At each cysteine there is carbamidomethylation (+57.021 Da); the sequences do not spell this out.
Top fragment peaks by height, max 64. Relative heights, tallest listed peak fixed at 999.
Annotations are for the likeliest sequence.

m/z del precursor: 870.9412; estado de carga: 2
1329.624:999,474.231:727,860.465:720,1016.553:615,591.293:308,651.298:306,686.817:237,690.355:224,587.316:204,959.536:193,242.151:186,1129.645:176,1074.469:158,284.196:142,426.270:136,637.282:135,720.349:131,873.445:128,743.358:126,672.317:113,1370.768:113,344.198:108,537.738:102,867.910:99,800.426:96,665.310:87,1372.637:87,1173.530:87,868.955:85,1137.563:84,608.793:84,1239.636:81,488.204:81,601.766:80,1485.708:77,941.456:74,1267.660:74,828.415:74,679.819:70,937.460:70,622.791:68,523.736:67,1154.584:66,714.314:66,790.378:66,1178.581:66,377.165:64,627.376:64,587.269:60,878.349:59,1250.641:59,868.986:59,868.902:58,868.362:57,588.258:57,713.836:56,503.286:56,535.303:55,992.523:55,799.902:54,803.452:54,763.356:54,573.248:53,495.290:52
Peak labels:
m/z 474.231: y4
m/z 587.316: y5 +I
m/z 800.426: y7 +NV
m/z 1329.624: y11
m/z 665.310: y11^2+
m/z 284.196: b3 +GIL
m/z 941.456: b8
m/z 1267.660: b11 +NVI
m/z 720.349: y12-18^2+
Best match: GILQPDMWNVIPSDR
Reliability: probable, 90%
Mods: none
Calculated monoisotopic mass: 1739.8665 Da
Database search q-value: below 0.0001

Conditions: Sample origin: Arabidopsis thaliana. The sample: extract: IgG bead affinity purification, in-gel tryptic digest. Proteins were cut into peptides with trypsin. Analysis was carried out on maXis.